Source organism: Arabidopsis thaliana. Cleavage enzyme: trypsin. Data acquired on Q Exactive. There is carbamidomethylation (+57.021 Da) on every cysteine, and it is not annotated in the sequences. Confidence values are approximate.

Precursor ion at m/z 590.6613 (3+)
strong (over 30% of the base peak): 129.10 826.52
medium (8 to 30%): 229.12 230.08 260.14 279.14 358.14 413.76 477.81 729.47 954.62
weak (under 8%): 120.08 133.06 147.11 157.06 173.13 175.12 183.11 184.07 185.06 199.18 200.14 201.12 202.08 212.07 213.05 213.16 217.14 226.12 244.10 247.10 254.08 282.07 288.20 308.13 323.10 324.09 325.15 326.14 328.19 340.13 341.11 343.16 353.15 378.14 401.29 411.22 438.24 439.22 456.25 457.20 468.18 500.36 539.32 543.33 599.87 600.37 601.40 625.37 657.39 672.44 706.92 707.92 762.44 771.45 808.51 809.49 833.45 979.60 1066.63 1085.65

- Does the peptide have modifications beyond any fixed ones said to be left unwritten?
  No, none.

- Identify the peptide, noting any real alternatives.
  NDQVDLMKPGATVILR (0.99)

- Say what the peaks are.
  - y1, 175.12
- y2, 288.20
- y3, 401.29
- y4, 500.36
- y5, 601.40
- y6, 672.44
- y7, 729.47
- y8, 826.52
- y8^2, 413.76
- y9, 954.62
- y9^2, 477.81
- y10, 1085.65
- y10^2, 543.33
- y11^2, 599.87
- y12^2, 657.39
- y13^2, 706.92
- b2, 230.08
- b3, 358.14
- b4, 457.20
- y8-H2O, 808.51
- y8-NH3, 809.49
- y14-NH3^2, 762.44
- b2-H2O, 212.07
- b2-NH3, 213.05
- b3-H2O, 340.13
- b3-NH3, 341.11
- a2, 202.08
- internal-TV-CO, 173.13
- internal-TV-H2O, 183.11
- internal-TV, 201.12
- internal-VI, 213.16
- internal-PGA, 226.12
- internal-DL, 229.12
- internal-DQ, 244.10
- internal-MK, 260.14
- internal-VDL, 328.19
- internal-DQV, 343.16
- internal-QVDL, 456.25
- internal-PGATVI, 539.32
- y11^2 iso1, 600.37

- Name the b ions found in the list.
  b2, b3 and b4.

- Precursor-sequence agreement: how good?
  Compared with the calculated m/z (590.6575), the error amounts to +6.5 ppm.

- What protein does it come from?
  Uncharacterized protein At4g28440 (At4g28440, O49453), residues 87 to 102.

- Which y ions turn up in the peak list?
  y1, y2, y3, y4, y5, y6, y7, y8, y9, y10, y11, y12 and y13.